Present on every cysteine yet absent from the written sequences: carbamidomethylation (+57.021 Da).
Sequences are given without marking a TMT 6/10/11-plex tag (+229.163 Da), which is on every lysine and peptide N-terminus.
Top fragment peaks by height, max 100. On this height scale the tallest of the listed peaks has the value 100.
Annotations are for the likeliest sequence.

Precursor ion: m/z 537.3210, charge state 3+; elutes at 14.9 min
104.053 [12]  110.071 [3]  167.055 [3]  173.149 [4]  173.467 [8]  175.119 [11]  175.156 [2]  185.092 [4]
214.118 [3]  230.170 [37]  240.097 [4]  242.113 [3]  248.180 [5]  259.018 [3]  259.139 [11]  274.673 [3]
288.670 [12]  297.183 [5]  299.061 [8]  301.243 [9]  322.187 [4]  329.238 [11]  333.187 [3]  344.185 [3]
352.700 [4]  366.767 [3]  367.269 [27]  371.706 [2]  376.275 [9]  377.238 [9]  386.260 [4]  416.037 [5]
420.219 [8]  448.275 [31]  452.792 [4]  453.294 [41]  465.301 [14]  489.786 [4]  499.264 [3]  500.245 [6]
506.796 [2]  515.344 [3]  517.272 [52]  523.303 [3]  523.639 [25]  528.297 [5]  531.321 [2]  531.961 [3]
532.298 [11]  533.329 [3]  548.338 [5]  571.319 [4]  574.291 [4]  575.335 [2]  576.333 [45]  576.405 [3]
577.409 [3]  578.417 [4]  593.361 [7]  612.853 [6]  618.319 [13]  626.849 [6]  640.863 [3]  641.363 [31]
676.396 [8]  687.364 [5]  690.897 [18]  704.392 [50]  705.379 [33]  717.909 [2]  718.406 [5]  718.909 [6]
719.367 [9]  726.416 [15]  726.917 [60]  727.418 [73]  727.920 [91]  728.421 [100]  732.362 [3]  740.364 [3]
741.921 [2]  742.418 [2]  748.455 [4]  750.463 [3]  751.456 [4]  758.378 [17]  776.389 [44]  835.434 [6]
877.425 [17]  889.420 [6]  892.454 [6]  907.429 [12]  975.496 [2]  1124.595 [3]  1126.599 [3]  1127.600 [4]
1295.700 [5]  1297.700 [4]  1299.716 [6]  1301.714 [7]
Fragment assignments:
- 376.275: y(1) +K
- 367.269: y(2) 2+ +K
- 453.294: y(4) 2+ +GD
- 612.853: y(7) 2+ +FGD
- 641.363: y(8) 2+ +G
- 329.238: b(1) +V
- 386.260: b(2) +G
- 533.329: b(3) +F
- 705.379: b(5) +GD
- 877.425: b(7) +GD
- 687.364: b(5)-H2O
- 301.243: a(1)
- 531.321: p-H2O 3+
- 230.170: tag ion
Proposed peptide: VGFGDGDKK, probability 0.98
Mods: only the fixed ones
Calculated mass: 1608.9444 Da
Bond coverage: 6 of 8
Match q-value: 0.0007
Protein match: Endo-1,5-alpha-L-arabinanase A (CTHT_0020850, G0S3F7)
Species: Chaetomium thermophilum
Precursor neutral mass: 1608.941 Da
Order taken from the database: G4-D5, G6-D7
Further peaks fit a co-eluting peptide: FAQQMGTTPSSAR [z=3] - y(1) 175.119, y(3) 333.187, y(4) 420.219, b(2) 448.275, y(5) 517.272, b(3) 576.333, y(6) 618.319, b(4) 704.392, y(7) 719.367, y(8) 776.389, b(5) 835.434, b(6) 892.454, y(9) 907.429

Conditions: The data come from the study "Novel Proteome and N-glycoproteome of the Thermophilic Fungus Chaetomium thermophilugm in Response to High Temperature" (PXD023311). Sampled organism(s): Thermochaetoides thermophila. Conditions of this sample: strain: CGMCC 3.17990; material: mycelium; medium: CCM medium; time: 3 days growth; temperature: 30, 50 and 55 °C mixed in one TMT set; fraction: 5. The peptides come from proteins digested with trypsin. Instrument and fragmentation method: Q Exactive Plus, HCD.